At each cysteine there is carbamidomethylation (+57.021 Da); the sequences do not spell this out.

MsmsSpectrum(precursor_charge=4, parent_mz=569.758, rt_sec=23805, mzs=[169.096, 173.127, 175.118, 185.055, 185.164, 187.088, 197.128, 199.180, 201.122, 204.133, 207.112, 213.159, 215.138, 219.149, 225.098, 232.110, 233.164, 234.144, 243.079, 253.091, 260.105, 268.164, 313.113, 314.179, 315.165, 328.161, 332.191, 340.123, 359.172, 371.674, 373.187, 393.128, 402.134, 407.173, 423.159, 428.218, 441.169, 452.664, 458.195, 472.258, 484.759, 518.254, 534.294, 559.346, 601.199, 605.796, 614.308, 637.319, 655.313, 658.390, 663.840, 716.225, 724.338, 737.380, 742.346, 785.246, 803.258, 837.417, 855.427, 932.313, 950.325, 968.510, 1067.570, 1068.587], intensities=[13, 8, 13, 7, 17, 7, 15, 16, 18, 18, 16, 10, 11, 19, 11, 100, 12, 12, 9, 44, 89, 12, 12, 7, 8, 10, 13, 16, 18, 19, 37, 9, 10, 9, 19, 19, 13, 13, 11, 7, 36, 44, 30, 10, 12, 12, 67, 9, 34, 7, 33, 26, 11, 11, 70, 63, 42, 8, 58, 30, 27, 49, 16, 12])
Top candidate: DHSTCDSFVCVLLSHGEQGK (99%)
Modified residues: only the fixed ones
Theoretical neutral mass: 2274.9998 Da
Bond coverage: 16 of 19
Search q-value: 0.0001
Observed mass: 2275.003 Da
Residues the ladder does not order: D1-H2, G16-E17, G19-K20
Annotated peaks:
* 173.127 = int(LS-CO)
* 185.164 = int(VL-CO)
* 201.122 = int(LS)
* 204.133 = y2+
* 213.159 = int(VL)
* 225.098 = a2+
* 232.110 = int(VC-CO)
* 253.091 = b2+
* 260.105 = int(VC)
* 314.179 = y3-H2O+
* 315.165 = y3-NH3+
* 328.161 = y6++
* 332.191 = y3+
* 340.123 = b3+
* 359.172 = int(VCV)
* 371.674 = y7++
* 373.187 = int(CVL)
* 393.128 = b7-H2O++
* 402.134 = b7++
* 407.173 = int(FVC)
* 423.159 = b4-H2O+
* 428.218 = y8++
* 441.169 = b4+
* 472.258 = int(VCVL)
* 484.759 = y9++
* 518.254 = y5+
* 534.294 = y10++
* 601.199 = b5+
* 605.796 = y11-NH3++
* 614.308 = y11++
* 655.313 = y6+
* 663.840 = y12++
* 716.225 = b6+
* 724.338 = y7-H2O+
* 737.380 = y13++
* 742.346 = y7+
* 785.246 = b7-H2O+
* 803.258 = b7+
* 837.417 = y8-H2O+
* 855.427 = y8+
* 932.313 = b8-H2O+
* 950.325 = b8+
* 968.510 = y9+
* 1067.570 = y10+

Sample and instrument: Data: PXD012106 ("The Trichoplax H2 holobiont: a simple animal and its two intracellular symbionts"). The biological source of the sample is Trichoplax sp. H2. Recorded for this sample: material: whole animals. The protease here was trypsin. Data were collected with HCD fragmentation on Q Exactive.